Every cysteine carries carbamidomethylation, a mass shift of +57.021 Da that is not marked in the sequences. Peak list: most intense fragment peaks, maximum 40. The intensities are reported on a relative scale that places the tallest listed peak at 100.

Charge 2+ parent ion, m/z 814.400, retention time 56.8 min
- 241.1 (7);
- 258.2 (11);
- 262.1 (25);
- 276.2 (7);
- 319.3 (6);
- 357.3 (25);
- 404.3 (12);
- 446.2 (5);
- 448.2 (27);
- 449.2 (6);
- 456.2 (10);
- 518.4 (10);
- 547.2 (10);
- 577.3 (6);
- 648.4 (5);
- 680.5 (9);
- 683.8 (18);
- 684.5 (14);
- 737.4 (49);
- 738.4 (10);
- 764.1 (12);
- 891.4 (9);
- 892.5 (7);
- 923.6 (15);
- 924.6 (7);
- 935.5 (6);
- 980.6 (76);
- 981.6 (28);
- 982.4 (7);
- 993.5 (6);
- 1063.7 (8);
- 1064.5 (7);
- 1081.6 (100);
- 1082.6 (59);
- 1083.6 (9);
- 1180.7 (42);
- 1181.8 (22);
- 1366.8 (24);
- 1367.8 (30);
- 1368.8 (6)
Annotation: 276.2 [y2], 404.3 [y3], 680.5 [y5], 737.4 [y6], 923.6 [y7], 980.6 [y8], 1081.6 [y9], 1180.7 [y10], 1366.8 [y11], 683.8 [y11²⁺], 764.1 [y12²⁺], 262.1 [b2], 448.2 [b3], 547.2 [b4], 648.4 [b5], 891.4 [b7], 258.2 [y2-H2O], 1063.7 [y9-H2O], 449.2 [b3 iso1], 738.4 [y6 iso1], 924.6 [y7 iso1], 981.6 [y8 iso1], 1082.6 [y9 iso1], 1181.8 [y10 iso1]
Top hit: TCWVTGWGYLKEK (almost certain)
Modified residues: only the fixed ones; Bond coverage: 10 of 12; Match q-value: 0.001; Specificity: one end was not made by the enzyme

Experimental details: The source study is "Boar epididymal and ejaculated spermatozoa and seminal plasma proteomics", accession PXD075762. Organism(s): Sus scrofa domesticus. Recorded for this sample: strain: Pietrain; material: epididymal spermatozoa; health: mature fertile; fraction: gel band 15; extract: SDS extraction, SDS-PAGE in-gel tryptic digest. Digestion: trypsin. Mass spectrometer: LTQ Orbitrap Velos. Fragmentation method: CID. Fragment masses are of low resolution, good to about 0.5 m/z.